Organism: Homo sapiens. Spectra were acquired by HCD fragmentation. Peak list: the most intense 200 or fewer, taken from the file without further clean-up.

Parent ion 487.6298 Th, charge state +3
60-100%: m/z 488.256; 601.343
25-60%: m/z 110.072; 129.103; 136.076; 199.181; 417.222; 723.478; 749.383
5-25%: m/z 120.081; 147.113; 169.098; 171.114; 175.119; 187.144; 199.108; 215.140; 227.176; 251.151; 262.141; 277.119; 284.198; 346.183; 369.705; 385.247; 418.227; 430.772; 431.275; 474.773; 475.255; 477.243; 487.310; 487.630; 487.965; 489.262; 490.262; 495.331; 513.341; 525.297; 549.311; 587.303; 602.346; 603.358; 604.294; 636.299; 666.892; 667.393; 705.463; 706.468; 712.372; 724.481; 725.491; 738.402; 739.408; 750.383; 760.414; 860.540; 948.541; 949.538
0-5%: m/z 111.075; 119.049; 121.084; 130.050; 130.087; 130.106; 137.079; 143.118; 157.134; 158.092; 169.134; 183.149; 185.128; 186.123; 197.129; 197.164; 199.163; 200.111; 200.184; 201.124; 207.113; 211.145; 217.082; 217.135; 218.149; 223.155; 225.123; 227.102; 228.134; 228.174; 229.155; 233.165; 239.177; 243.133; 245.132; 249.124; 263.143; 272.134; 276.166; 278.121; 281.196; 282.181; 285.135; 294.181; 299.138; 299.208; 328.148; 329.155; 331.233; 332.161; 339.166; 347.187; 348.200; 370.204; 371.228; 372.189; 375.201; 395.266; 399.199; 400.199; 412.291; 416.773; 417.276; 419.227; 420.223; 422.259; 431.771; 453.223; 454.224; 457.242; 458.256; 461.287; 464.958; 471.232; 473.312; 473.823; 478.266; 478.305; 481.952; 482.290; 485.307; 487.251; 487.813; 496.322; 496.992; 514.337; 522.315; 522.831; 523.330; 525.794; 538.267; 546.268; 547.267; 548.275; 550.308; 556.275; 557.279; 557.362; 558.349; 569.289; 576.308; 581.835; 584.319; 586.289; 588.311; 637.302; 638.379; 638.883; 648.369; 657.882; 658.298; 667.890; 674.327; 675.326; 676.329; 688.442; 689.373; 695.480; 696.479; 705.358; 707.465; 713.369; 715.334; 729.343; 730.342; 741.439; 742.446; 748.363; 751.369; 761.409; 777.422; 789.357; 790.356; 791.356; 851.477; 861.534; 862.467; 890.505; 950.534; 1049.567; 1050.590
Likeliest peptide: KGLLTPLHLAAGNR (99%)
Modified residues: none
Precursor error: +3.6 ppm
Explained intensity: 55%
Bonds covered: 11 of 13
Protein's organism: Homo sapiens
Observed mass: 1459.868 Da
Order not shown by the fragments: L9-A10, G12-N13
Annotation: 110.072 = immonium H; 111.075 = immonium H 13C; 143.118 = internal GL-CO; 157.134 = internal LA-CO; 158.092 = y1-NH3; 169.098 = b2-NH3; 171.114 = internal GL; 175.119 = y1; 183.149 = internal PL-CO; 185.128 = internal LA; 186.123 = b2; 187.144 = internal LT-CO; 197.129 = internal LT-H2O; 199.108 = internal TP; 199.181 = internal LL-CO; 200.111 = internal TP 13C; 200.184 = internal LL-CO 13C; 211.145 = internal PL; 215.140 = internal LT; 223.155 = internal LH-CO; 227.176 = internal LL; 251.151 = internal LH; 272.134 = y2-NH3; 281.196 = b3-H2O; 282.181 = b3-NH3; 284.198 = internal GLL; 299.208 = b3; 329.155 = y3-NH3; 346.183 = y3; 347.187 = y3 13C; 369.705 = y7++; 370.204 = y7++ 13C; 385.247 = internal GLLT; 395.266 = b4-NH3; 400.199 = y4-NH3; 412.291 = b4; 417.222 = y4; 418.227 = y4 13C; 419.227 = y4 13C2; 422.259 = b8-NH3++; 430.772 = b8++; 431.275 = b8++ 13C; 461.287 = internal PLHL; 471.232 = y5-NH3; 474.773 = y9++; 478.305 = b9-H2O++; 481.952 = p-NH3+++; 482.290 = p-NH3+++ 13C; 487.630 = p+++; 487.965 = p+++ 13C; 495.331 = b5-H2O; 513.341 = b5; 522.831 = b10++; 523.330 = b10++ 13C; 525.297 = y10++; 525.794 = y10++ 13C; 558.349 = b11++; 581.835 = y11++; 584.319 = y6-NH3; 601.343 = y6; 602.346 = y6 13C; 638.379 = y12++; 657.882 = y13-H2O++; 666.892 = y13++; 667.393 = y13++ 13C; 667.890 = y13++ 13C2; 695.480 = a7; 696.479 = a7 13C; 705.463 = b7-H2O; 706.468 = b7-H2O 13C; 707.465 = b7-H2O 13C2; 723.478 = b7; 724.481 = b7 13C; 725.491 = b7 13C2; 738.402 = y7; 739.408 = y7 13C; 851.477 = y8; 860.540 = b8; 948.541 = y9; 949.538 = y9 13C; 950.534 = y9 13C2